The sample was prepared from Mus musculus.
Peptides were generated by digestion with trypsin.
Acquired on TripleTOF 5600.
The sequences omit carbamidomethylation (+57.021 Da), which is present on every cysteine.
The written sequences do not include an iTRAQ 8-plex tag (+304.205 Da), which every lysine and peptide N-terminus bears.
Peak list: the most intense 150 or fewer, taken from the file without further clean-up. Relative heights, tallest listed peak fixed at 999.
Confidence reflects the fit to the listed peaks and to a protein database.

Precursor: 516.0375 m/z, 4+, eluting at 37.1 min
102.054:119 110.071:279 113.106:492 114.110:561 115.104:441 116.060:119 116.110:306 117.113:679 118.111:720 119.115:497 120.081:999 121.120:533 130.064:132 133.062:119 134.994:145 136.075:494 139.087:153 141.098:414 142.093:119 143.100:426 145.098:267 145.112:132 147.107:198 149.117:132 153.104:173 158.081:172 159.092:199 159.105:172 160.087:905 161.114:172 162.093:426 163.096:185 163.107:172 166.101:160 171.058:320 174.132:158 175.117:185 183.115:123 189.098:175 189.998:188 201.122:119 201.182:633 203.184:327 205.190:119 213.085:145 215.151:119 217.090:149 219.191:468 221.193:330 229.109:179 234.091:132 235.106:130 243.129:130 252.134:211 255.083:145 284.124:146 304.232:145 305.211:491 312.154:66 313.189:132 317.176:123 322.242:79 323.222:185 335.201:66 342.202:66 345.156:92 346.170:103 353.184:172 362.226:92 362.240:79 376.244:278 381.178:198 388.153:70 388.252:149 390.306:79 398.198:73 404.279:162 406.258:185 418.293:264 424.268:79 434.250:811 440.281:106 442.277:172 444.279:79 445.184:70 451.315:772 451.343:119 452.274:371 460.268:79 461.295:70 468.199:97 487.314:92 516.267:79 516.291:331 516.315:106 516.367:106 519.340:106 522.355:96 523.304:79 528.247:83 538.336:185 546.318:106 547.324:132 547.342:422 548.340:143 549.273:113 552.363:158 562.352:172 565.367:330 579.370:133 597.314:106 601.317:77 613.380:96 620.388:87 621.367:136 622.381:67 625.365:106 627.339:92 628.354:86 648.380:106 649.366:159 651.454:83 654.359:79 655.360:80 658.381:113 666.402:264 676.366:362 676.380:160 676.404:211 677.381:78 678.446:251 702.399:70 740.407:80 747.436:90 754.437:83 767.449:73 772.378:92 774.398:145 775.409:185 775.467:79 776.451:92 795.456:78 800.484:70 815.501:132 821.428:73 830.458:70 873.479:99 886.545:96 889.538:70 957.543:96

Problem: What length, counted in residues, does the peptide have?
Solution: It contains 12 residues.

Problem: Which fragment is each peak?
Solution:
y1 +K: 451.315
y2 +Q: 579.370
y3 +S: 666.402
y5 +QY: 957.543
b1 +E: 434.250
b2 +L: 547.342
b3 +E: 676.380
y2-NH3: 562.352
y3-NH3: 649.366
b3-H2O: 658.381
a1: 406.258
a2: 519.340
a3: 648.380
immonium E: 102.054
immonium Y: 136.075
tag ion: 305.211
tag reporter: 113.106
tag reporter: 114.110
tag reporter: 115.104
tag reporter: 116.110
tag reporter: 117.113
tag reporter: 118.111
tag reporter: 119.115
tag reporter: 121.120
b3 isotope: 677.381

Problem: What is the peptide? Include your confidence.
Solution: ELEVLSEQYSQK
Conf.: near certain, 99%